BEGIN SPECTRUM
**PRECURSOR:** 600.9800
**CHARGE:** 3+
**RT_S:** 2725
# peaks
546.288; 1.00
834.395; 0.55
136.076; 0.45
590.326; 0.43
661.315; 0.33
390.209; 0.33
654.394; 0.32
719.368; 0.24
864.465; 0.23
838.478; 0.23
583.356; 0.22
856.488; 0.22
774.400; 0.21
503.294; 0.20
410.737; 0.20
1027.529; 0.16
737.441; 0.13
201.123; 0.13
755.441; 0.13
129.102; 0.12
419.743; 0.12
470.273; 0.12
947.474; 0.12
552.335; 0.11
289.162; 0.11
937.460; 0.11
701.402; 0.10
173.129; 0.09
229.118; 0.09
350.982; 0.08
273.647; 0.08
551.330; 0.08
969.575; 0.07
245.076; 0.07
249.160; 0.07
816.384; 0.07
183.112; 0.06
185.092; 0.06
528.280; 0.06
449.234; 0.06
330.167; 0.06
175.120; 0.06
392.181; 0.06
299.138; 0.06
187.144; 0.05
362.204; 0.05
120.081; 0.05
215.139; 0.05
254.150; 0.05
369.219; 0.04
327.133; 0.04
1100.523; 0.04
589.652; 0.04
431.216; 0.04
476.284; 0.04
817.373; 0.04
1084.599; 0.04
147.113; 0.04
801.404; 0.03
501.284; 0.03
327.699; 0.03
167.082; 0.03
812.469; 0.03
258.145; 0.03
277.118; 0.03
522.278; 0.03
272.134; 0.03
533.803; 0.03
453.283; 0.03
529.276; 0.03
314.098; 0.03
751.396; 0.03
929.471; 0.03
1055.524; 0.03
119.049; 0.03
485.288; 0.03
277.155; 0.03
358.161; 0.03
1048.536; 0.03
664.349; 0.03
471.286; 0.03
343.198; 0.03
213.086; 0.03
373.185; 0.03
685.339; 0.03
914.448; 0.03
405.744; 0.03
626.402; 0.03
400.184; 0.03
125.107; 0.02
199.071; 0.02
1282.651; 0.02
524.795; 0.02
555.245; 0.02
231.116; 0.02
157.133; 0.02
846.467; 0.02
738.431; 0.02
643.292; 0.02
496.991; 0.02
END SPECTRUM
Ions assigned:
m/z 147.113: y1
m/z 362.204: y3
m/z 449.234: y4
m/z 546.288: y5
m/z 273.647: y5^2+
m/z 661.315: y6
m/z 774.400: y7
m/z 937.460: y8
m/z 1100.523: y9
m/z 201.123: b2
m/z 343.198: b4
m/z 701.402: b7
m/z 864.465: b8
m/z 1027.529: b9
m/z 129.102: y1-H2O
m/z 258.145: y2-NH3
m/z 528.280: y5-H2O
m/z 183.112: b2-H2O
m/z 254.150: b3-H2O
m/z 453.283: b5-H2O
m/z 173.129: a2
m/z 392.181: YLD internal
m/z 400.184: PSSQ internal
m/z 522.278: KMVY internal
m/z 555.245: YYLD internal
m/z 136.076: immonium Y
Peptide candidates:
1. LSAAKMVYYLDPSSQK | 99%
Modifications: none
Explained intensity: 38%
From protein: N-alpha-acetyltransferase 15, NatA auxiliary subunit (NAA15, Q9BXJ9)
Observed mass: 1799.918 Da
Order taken from the database: L1-S2, K5-V7, S14-Q15
Likely interfering peptide: RAIELATTLDESLTNR, 3+, precursor 601.66. Ions: y1 175.120, y2 289.162, y3 390.209, b4 470.273, y4 503.294, b5 583.356, y5 590.326, b6 654.394, y6 719.368, b7 755.441, y7 834.395, b8 856.488, y8 947.474, b9 969.575, b10 1084.599

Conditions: Biological source: Homo sapiens. Proteolytic enzyme: trypsin. Fragmentation was done with HCD.